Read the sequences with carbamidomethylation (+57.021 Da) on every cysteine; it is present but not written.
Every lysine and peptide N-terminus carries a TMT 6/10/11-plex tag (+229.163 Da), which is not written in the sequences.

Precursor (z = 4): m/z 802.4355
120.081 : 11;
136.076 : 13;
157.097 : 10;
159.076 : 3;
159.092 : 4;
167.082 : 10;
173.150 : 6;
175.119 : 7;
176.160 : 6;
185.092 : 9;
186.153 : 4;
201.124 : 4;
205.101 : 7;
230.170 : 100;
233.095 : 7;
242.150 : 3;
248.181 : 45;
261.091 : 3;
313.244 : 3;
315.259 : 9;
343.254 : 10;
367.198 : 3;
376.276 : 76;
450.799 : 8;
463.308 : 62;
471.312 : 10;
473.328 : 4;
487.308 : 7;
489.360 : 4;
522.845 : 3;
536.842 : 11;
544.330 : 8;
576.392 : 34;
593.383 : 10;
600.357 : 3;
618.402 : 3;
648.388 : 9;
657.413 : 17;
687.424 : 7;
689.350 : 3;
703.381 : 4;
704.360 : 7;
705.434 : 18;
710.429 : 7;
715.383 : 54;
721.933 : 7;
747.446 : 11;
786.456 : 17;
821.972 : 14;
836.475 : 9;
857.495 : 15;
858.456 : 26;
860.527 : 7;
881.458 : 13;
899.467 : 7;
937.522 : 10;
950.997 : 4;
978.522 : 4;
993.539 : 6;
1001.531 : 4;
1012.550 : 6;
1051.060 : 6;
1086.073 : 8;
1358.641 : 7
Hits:
#1 IQEDPSLCGEKPSISAVTMELSK | 0.99
Mods: only the fixed ones; Monoisotopic mass: 3205.7183 Da; Share of listed intensity explained: 66%; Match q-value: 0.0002; Residues whose order the peaks leave open: P5-S6, C8-E10, P12-A16
Matched peaks: whole tag 230.17, y1 376.28, y2 463.31, b4 715.38, y3 576.39, b11^2+ 858.46, y4 705.43, b6-H2O 881.46, b1 343.25, internal-PS-H2O 167.08, b2 471.31, internal-PS-CO 157.10, y6 937.52, internal-PS 185.09, a1 315.26, y5 836.48, internal-GEK 544.33, b16^2+ 1086.07, y4-H2O 687.42, b6 899.47, internal-TM 233.10, internal-EK 487.31, internal-CGEK 704.36, internal-TM-CO 205.10, b10 1358.64, b7 1012.55, internal-SL 201.12, internal-ME 261.09, internal-SA 159.08, b3 600.36

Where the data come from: The sample derives from Mus musculus. The sample: material: liver. Proteins were cut into peptides with trypsin. Recorded on Q Exactive HF.